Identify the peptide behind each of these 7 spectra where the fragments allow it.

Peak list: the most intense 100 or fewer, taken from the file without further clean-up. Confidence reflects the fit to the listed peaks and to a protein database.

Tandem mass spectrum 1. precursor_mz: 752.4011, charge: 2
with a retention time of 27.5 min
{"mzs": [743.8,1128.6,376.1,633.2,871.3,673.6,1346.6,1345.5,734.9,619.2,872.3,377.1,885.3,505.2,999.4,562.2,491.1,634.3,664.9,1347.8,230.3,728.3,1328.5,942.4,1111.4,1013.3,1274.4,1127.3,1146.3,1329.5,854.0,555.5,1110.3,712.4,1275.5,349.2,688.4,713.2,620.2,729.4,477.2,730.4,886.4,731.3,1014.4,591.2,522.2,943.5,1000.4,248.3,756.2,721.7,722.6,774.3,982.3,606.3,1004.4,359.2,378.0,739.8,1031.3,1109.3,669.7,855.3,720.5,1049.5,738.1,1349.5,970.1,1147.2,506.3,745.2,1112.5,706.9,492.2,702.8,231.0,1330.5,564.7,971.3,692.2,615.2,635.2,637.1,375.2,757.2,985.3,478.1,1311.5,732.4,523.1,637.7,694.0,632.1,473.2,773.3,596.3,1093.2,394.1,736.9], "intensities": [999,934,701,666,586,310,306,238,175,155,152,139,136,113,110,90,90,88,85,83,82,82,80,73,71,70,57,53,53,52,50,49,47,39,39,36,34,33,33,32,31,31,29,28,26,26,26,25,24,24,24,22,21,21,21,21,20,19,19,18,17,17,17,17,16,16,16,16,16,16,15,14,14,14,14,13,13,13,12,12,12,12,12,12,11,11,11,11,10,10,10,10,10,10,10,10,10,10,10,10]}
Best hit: (tmt)-FQNHDAADK(tmt), probability 0.99
Explained intensity: 45%
Backbone bonds with an ion: 8 of 8
Peak labels:
- 376.1: y1
- 633.2: y4
- 871.3: b5
- 619.2: b3
- 872.3: b5 isotope
- 377.1: b1
- 885.3: y6
- 505.2: b2
- 999.4: y7
- 562.2: y3
- 491.1: y2
- 634.3: y4 isotope
- 728.3: a4
- 942.4: b6
- 1111.4: b8-17
- 1013.3: b7
- 1127.3: y8
- 349.2: a1
- 620.2: b3 isotope
- 477.2: a2
- 886.4: y6 isotope
- 1014.4: b7 isotope
- 591.2: a3
- 943.5: b6 isotope
- 1000.4: y7 isotope
- 756.2: b4
- 982.3: y7-17
- 378.0: b1 isotope
- 506.3: b2 isotope
- 1112.5: b8-17 isotope
- 492.2: y2 isotope
- 757.2: b4 isotope

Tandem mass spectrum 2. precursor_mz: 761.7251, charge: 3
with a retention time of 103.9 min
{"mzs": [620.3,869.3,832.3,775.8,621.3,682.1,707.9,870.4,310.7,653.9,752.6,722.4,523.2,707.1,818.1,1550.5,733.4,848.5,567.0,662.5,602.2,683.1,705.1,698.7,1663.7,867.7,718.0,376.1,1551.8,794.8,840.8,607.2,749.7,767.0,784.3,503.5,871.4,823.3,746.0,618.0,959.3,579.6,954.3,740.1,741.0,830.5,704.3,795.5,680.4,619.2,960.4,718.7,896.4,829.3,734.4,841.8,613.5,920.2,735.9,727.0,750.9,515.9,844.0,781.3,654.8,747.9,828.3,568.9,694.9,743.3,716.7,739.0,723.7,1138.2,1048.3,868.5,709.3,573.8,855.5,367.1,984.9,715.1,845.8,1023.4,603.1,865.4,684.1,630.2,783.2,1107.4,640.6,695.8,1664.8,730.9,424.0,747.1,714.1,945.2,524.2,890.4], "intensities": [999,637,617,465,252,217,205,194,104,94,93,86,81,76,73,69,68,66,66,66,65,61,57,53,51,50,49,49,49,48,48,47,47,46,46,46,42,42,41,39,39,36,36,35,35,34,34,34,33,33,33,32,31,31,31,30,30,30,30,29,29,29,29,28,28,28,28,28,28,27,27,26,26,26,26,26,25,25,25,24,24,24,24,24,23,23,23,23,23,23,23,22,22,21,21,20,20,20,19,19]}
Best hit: (tmt)-TLYDFPGN(-nh3)DAEDLPFK(tmt), probability 0.65 / another sequence or form, probability 0.35
Peak labels:
- 620.3: y3
- 869.3: b5
- 832.3: b13^2+
- 775.8: b12^2+
- 621.3: y3 isotope
- 707.9: y11^2+
- 870.4: b5 isotope
- 310.7: y3^2+
- 653.9: b10^2+
- 722.4: b4
- 523.2: y2
- 1550.5: b12
- 733.4: y4
- 848.5: y5
- 1663.7: b13
- 376.1: y1
- 607.2: b3
- 704.3: b4-18
- 734.4: y4 isotope
- 781.3: y12^2+
- 1023.4: b7
- 1664.8: b13 isotope
- 524.2: y2 isotope

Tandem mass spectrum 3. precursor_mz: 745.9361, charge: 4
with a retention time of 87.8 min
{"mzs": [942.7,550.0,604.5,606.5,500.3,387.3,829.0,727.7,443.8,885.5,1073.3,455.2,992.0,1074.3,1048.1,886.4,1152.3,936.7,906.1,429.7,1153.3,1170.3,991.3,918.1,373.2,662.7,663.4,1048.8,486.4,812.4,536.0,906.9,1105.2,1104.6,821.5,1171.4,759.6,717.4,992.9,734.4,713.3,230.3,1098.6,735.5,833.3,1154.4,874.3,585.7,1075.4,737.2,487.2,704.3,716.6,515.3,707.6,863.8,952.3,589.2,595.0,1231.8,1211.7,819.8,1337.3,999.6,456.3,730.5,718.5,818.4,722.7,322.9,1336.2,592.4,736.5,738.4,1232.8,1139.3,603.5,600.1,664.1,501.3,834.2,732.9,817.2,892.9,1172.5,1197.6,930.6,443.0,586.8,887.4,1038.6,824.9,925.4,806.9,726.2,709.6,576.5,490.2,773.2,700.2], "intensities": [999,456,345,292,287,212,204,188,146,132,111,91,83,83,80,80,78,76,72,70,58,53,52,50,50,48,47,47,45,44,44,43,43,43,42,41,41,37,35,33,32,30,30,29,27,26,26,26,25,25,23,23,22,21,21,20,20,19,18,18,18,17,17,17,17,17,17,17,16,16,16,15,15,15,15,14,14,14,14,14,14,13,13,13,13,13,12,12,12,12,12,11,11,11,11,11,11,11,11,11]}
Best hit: (tmt)-K(tmt)GEILVIIEK(tmt)PE(-h2o)EQWWSAR, probability 0.45 / (tmt)-K(tmt)GEILVIIEK(tmt)PEE(-h2o)QWWSAR, probability 0.45 / another sequence or form, probability 0.10
The doubt is over which residue is modified.
Peak labels (top candidate):
- 550.0: b6^2+
- 604.5: b10^3+
- 606.5: b7^2+
- 500.3: b5^2+
- 387.3: b3^2+
- 829.0: y11^2+
- 727.7: b9^2+
- 443.8: b4^2+
- 885.5: y12^2+
- 1073.3: y8
- 992.0: y14^2+
- 1074.3: y8 isotope
- 1048.1: y15^2+
- 906.1: b10^2+
- 1170.3: y9
- 1104.6: y16^2+
- 1171.4: y9 isotope
- 1098.6: b6
- 833.3: y6
- 585.7: y9^2+
- 834.2: y6 isotope

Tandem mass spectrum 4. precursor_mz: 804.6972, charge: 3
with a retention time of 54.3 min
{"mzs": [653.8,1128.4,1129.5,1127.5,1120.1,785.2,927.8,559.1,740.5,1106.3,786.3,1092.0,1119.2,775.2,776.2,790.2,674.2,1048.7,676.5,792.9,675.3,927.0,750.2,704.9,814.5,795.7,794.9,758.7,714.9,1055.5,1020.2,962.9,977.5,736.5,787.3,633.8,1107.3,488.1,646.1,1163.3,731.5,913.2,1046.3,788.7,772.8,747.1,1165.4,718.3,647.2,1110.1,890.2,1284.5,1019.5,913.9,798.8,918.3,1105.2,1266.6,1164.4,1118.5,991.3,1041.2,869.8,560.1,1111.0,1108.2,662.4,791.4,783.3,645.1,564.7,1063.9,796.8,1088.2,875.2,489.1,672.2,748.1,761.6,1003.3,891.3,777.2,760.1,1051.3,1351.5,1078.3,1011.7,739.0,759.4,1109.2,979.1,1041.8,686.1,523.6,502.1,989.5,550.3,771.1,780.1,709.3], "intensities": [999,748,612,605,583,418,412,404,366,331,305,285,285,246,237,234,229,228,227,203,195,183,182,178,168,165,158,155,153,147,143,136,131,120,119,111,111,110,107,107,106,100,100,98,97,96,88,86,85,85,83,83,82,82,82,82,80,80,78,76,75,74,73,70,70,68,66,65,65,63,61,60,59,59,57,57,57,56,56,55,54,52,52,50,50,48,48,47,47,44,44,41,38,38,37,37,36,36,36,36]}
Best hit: (tmt)-SGNWESSEGWGAQPEGAGAQR plus a sodium ion in place of a proton (+21.982 Da), site not determined, probability 0.90
Peak labels:
- 1128.4: b8
- 1129.5: b8 isotope
- 785.2: y8
- 927.8: b15^2+
- 559.1: y6
- 674.2: b4
- 1048.7: y20^2+
- 750.2: b12^2+
- 814.5: b13^2+
- 714.9: b11^2+
- 1055.5: b19^2+
- 1020.2: y19^2+ or b18^2+
- 962.9: y18^2+
- 977.5: b7
- 488.1: b3
- 913.2: y9
- 1046.3: b19-18^2+
- 718.3: y14^2+
- 890.2: b6
- 1284.5: y13
- 798.8: precursor-18^3+
- 918.3: b15-18^2+
- 991.3: b17^2+
- 869.8: y17^2+
- 560.1: y6 isotope
- 891.3: b6 isotope
- 502.1: y5

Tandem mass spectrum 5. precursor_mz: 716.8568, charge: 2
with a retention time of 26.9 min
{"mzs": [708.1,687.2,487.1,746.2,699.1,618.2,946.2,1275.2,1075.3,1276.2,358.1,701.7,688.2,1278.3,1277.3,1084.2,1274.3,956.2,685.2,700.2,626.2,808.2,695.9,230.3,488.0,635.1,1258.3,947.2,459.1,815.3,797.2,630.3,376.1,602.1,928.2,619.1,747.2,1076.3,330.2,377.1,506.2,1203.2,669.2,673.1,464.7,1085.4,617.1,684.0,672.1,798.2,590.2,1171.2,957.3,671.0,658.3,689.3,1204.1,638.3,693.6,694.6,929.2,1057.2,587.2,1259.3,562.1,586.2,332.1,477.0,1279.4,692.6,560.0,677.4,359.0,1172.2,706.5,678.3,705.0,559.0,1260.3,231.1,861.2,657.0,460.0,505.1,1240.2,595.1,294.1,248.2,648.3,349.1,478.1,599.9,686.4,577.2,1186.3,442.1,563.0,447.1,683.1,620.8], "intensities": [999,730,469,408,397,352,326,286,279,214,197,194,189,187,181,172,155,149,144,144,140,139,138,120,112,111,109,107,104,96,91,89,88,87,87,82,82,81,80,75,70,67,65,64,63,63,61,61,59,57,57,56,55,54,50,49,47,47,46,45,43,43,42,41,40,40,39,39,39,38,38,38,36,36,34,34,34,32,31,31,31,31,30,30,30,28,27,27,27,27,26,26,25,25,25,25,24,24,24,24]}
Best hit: (tmt)-QEMQE(-h2o)VQSSR, probability 0.85 / another sequence or form, probability 0.15
Explained intensity: 54%
Backbone bonds with an ion: 7 of 9
Peak labels:
- 708.1: precursor-18^2+
- 687.2: y6
- 487.1: b2
- 746.2: b4
- 618.2: b3
- 946.2: y8
- 1075.3: y9
- 358.1: b1
- 688.2: y6 isotope
- 1084.2: b7
- 956.2: b6
- 488.0: b2 isotope
- 1258.3: b9
- 947.2: y8 isotope
- 459.1: a2
- 815.3: y7
- 797.2: y7-18
- 928.2: y8-18
- 619.1: b3 isotope
- 747.2: b4 isotope
- 1076.3: y9 isotope
- 669.2: y6-18
- 1085.4: b7 isotope
- 590.2: a3
- 957.3: b6 isotope
- 1057.2: y9-18
- 1259.3: b9 isotope
- 332.1: y3-17
- 477.0: y4
- 359.0: b1 isotope
- 349.1: y3

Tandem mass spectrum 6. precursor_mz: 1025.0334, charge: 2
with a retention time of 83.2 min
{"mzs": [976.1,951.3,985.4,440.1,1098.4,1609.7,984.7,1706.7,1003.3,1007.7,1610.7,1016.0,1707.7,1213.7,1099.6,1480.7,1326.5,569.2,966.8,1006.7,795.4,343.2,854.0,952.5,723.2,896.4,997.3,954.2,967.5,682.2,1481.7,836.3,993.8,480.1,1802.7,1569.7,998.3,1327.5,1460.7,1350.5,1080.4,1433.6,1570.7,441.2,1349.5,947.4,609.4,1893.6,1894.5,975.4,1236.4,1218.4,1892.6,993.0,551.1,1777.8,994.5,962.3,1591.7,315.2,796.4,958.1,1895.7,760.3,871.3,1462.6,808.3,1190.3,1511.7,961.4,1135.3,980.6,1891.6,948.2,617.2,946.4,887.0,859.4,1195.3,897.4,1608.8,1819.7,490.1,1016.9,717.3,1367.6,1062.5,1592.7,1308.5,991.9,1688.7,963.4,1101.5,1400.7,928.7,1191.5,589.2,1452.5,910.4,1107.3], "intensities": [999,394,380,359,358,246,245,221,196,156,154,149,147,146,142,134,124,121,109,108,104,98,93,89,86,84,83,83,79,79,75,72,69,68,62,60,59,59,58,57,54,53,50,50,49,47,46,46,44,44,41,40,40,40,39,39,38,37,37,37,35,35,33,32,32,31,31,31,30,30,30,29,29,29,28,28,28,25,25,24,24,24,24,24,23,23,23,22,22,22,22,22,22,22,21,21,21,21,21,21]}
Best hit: (tmt)-IHY(ph)LDTTTLIEPAPR, probability 0.99
Explained intensity: 48%
Backbone bonds with an ion: 10 of 14
Peak labels:
- 951.3: b5
- 440.1: y4
- 1098.4: y10
- 1609.7: b11
- 1706.7: y14 or b12
- 1610.7: b11 isotope
- 1016.0: precursor-18^2+
- 1213.7: y11
- 1099.6: y10 isotope
- 1480.7: b10
- 1326.5: y12
- 569.2: y5
- 795.4: y7
- 343.2: b1 or y3
- 854.0: y14^2+ or b12^2+
- 952.5: b5 isotope
- 723.2: b3
- 896.4: y8
- 682.2: y6
- 1481.7: b10 isotope
- 836.3: b4
- 480.1: b2
- 1569.7: y13
- 1327.5: y12 isotope
- 1570.7: y13 isotope
- 441.2: y4 isotope
- 1349.5: b9-18
- 1236.4: b8-18
- 551.1: y5-18
- 1777.8: b13
- 1591.7: b11-18
- 315.2: a1
- 796.4: y7 isotope
- 1462.6: b10-18
- 808.3: a4
- 897.4: y8 isotope
- 1367.6: b9
- 1592.7: b11-18 isotope

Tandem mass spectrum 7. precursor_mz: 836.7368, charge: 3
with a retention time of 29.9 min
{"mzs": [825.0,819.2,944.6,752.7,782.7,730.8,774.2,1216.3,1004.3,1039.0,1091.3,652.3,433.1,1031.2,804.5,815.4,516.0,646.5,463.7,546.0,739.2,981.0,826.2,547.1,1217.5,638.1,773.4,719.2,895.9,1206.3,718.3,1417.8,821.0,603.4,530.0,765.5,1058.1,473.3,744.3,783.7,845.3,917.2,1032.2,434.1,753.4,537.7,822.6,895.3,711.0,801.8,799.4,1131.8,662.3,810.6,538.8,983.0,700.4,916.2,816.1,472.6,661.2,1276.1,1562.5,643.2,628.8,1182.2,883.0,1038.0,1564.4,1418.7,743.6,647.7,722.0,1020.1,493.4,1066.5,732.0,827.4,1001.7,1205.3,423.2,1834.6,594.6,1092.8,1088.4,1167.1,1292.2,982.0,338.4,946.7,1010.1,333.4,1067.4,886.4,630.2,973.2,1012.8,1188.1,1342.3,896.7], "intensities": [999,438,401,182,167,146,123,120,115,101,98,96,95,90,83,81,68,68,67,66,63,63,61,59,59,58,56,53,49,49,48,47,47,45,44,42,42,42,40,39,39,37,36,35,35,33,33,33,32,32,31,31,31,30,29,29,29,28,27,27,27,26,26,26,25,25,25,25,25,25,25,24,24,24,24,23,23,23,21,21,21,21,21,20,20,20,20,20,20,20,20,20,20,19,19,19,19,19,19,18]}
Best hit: (tmt)-GPSGTDTVSGQSNSGNN(deam)GNNGK(tmt), probability 0.75 / (tmt)-GPSGTDTVSGQSNSGN(deam)NGNNGK(tmt), probability 0.15
The doubt is over which residue is modified.
Peak labels (top candidate):
- 944.6: b8
- 752.7: b14^2+
- 782.7: y14^2+
- 730.8: y13-17^2+ or y13-18^2+
- 774.2: y14-17^2+ or y14-18^2+
- 1216.3: b11
- 1004.3: y8
- 1091.3: y9
- 652.3: b12^2+
- 433.1: y2
- 1031.2: b9
- 815.4: y6-18
- 739.2: y13^2+
- 895.9: b17^2+
- 718.3: y5
- 744.3: b6
- 845.3: b7
- 1032.2: b9 isotope
- 434.1: y2 isotope
- 661.2: y4
- 1564.4: y14
- 1205.3: y10
- 1088.4: b10

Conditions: The biological source of the sample is Homo sapiens. Recorded for this sample: strain: WM3918; material: melanoma cells; genotype: CRKL overexpression; extract: anti-V5 immunoprecipitation; multiplexed groups: V5-tagged CRKL bait (6 replicates) and untagged CRKL control (5 replicates). Protease for the digest: trypsin. Instrument: Orbitrap Fusion Lumos (fragmentation by CID). Fragments were measured at unit resolution, so match them within 0.5 m/z.